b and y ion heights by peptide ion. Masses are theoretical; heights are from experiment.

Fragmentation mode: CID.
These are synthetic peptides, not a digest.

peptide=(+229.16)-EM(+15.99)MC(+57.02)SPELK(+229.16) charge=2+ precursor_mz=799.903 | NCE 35
pic 358.231 / 2 y4++
pic 359.213 / 41 b1
pic 376.276 / 58 y1
pic 489.360 / 95 y2
pic 506.248 / 14 b2
pic 618.402 / 9 y3
pic 637.289 / 20 b3
pic 715.455 / 100 y4
pic 802.487 / 20 y5
pic 884.351 / 41 b5
pic 962.518 / 40 y6
pic 1093.558 / 29 y7
pic 1110.447 / 51 b7
pic 1223.531 / 35 b8
pic 1240.594 / 19 y8

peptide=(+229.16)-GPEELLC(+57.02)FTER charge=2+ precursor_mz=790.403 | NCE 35
pic 287.192 / 29 b1
pic 304.162 / 7 y2
pic 356.658 / 2 y5++
pic 384.244 / 2 b2
pic 405.209 / 7 y3
pic 469.742 / 1 y7++
pic 513.287 / 66 b3
pic 552.278 / 18 y4
pic 642.330 / 82 b4
pic 647.311 / 9 y10++
pic 712.308 / 24 y5
pic 755.414 / 74 b5
pic 825.392 / 26 y6
pic 868.498 / 100 b6
pic 938.476 / 82 y7
pic 1028.528 / 57 b7
pic 1067.519 / 71 y8
pic 1175.597 / 37 b8
pic 1196.562 / 7 y9
pic 1276.645 / 22 b9
pic 1293.614 / 56 y10
pic 1405.687 / 40 b10

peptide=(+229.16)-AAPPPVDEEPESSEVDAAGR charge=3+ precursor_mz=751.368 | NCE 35
pic 232.140 / 6 y2
pic 245.124 / 4 y5++
pic 301.207 / 5 b1
pic 303.178 / 5 y3
pic 359.180 / 1 y7++
pic 372.244 / 26 b2
pic 374.215 / 15 y4
pic 402.696 / 2 y8++
pic 469.297 / 4 b3
pic 489.242 / 20 y5
pic 559.260 / 100 y11++
pic 566.350 / 3 b4
pic 588.310 / 14 y6
pic 623.781 / 3 y12++
pic 663.403 / 4 b5
pic 688.302 / 3 y13++
pic 717.353 / 11 y7
pic 762.471 / 25 b6
pic 795.350 / 1 y15++
pic 804.385 / 10 y8
pic 877.498 / 18 b7
pic 891.417 / 14 y9
pic 892.403 / 4 y17++
pic 940.929 / 1 y18++
pic 976.448 / 11 y19++
pic 1006.541 / 9 b8
pic 1020.459 / 4 y10
pic 1117.512 / 39 y11
pic 1135.583 / 54 b9
pic 1246.555 / 2 y12
pic 1361.679 / 1 b11

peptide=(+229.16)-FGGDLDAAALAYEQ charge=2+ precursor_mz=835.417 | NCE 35
pic 276.119 / 4 y2
pic 377.239 / 2 b1
pic 439.182 / 26 y3
pic 510.219 / 26 y4
pic 606.308 / 14 b4
pic 623.304 / 22 y5
pic 694.341 / 22 y6
pic 719.393 / 14 b5
pic 765.378 / 14 y7
pic 905.457 / 14 b7
pic 951.442 / 4 y9
pic 976.494 / 37 b8
pic 1047.531 / 55 b9
pic 1064.526 / 2 y10
pic 1160.615 / 92 b10
pic 1179.553 / 2 y11
pic 1231.652 / 100 b11
pic 1394.715 / 33 b12
pic 1523.758 / 6 b13

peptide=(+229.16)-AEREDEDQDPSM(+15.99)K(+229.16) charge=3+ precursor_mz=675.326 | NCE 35
pic 354.202 / 4 y4++
pic 376.276 / 4 y1
pic 415.714 / 22 b5++
pic 480.235 / 6 b6++
pic 537.749 / 70 b7++
pic 601.778 / 4 b8++
pic 610.343 / 4 y3
pic 659.291 / 100 b9++
pic 707.396 / 38 y4
pic 950.481 / 6 y6
pic 1317.576 / 4 b9

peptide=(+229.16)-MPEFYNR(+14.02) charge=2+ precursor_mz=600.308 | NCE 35
pic 189.135 / 3 y1
pic 361.211 / 41 b1
pic 420.206 / 1 y6++
pic 587.306 / 20 b3
pic 613.309 / 20 y4
pic 734.374 / 15 b4
pic 742.352 / 2 y5
pic 839.405 / 100 y6
pic 897.438 / 14 b5
pic 1011.481 / 21 b6

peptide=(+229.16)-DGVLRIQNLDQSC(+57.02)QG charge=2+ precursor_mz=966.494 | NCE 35
pic 345.197 / 15 b1
pic 364.129 / 2 y3
pic 402.219 / 3 b2
pic 501.287 / 6 b3
pic 563.333 / 5 b8++
pic 579.219 / 4 y5
pic 614.371 / 4 b4
pic 619.875 / 5 b9++
pic 677.388 / 100 b10++
pic 694.246 / 2 y6
pic 741.417 / 10 b11++
pic 770.472 / 8 b5
pic 784.933 / 5 b12++
pic 794.399 / 2 y14++
pic 807.330 / 2 y7
pic 864.949 / 19 b13++
pic 883.556 / 13 b6
pic 921.373 / 10 y8
pic 928.978 / 55 b14++
pic 1011.615 / 10 b7
pic 1049.432 / 1 y9
pic 1125.658 / 7 b8
pic 1162.516 / 1 y10
pic 1238.742 / 13 b9
pic 1318.617 / 3 y11
pic 1353.769 / 40 b10
pic 1431.701 / 4 y12
pic 1481.827 / 6 b11
pic 1568.859 / 4 b12
pic 1587.791 / 20 y14

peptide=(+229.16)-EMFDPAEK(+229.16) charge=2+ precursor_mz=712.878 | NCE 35
pic 359.213 / 12 b1
pic 376.276 / 14 y1
pic 490.253 / 5 b2
pic 505.318 / 4 y2
pic 576.355 / 1 y3
pic 637.322 / 6 b3
pic 673.408 / 100 y4
pic 752.349 / 97 b4
pic 788.435 / 6 y5
pic 920.439 / 2 b6
pic 935.504 / 6 y6
pic 1049.481 / 8 b7
pic 1066.544 / 13 y7